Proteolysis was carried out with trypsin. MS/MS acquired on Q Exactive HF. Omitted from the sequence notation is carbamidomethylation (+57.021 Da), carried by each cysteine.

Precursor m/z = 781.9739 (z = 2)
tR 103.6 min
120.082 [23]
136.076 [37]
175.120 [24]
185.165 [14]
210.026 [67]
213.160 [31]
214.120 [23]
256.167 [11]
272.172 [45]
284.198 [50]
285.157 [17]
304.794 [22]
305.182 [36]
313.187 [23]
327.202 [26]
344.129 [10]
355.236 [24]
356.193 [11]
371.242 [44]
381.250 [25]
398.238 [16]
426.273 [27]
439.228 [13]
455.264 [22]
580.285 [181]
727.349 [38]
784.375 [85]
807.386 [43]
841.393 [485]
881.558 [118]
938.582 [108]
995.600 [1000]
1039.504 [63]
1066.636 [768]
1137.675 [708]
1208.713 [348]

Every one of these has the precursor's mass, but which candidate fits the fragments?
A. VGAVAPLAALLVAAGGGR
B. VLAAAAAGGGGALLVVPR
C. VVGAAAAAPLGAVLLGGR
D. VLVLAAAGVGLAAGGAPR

B
Matches among the b and y ions: 3 for A, 13 for B, 4 for C and 3 for D.

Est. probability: 99%
Fragment assignments: 175.120 y1, 185.165 a2, 213.160 b2, 214.120 internal-AAA, 256.167 internal-LAA, 272.172 y2, 284.198 b3, 285.157 internal-AAAA, 327.202 internal-LAAA, 355.236 b4, 371.242 y3, 426.273 b5, 881.558 y9, 938.582 y10, 995.600 y11, 1066.636 y12, 1137.675 y13, 1208.713 y14